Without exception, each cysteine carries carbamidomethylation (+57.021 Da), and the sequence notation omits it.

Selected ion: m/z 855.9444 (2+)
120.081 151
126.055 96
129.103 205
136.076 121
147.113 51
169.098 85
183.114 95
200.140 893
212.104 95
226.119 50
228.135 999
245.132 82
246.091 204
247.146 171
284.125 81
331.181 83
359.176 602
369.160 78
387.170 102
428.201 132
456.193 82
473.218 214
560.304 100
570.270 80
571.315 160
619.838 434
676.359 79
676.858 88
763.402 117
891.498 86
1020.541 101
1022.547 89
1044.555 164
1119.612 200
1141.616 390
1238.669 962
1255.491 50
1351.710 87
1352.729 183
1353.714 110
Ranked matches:
#1 NLMNPPPGTVVDKEVT: 90%
Elemental formula: C74H123N19O25S; Theoretical neutral mass: 1709.8658 Da; Precursor mass error: +4.9 ppm; Cleavages seen: 5 of 15; Specificity: one end was not made by the enzyme; Residues whose order the peaks leave open: N1-L2, P7-T16
Peaks accounted for: 200.140 [a(2)], 212.104 [int. NP], 228.135 [b(2)], 245.132 [int. LM], 246.091 [int. MN], 331.181 [a(3)], 359.176 [b(3)], 456.193 [b(4)-NH3], 473.218 [b(4)], 570.270 [b(5)], 571.315 [y(11)²⁺], 619.838 [y(12)²⁺], 676.858 [y(13)²⁺], 1044.555 [y(10)], 1141.616 [y(11)], 1238.669 [y(12)]

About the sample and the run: Organism(s): Nematostella vectensis. Recorded for this sample: material: whole polyps (3 females pooled); strain: North Carolina population; treatment: control (20 °C, normal conditions). The peptides result from digestion with trypsin. Spectra were recorded on Q Exactive using HCD fragmentation.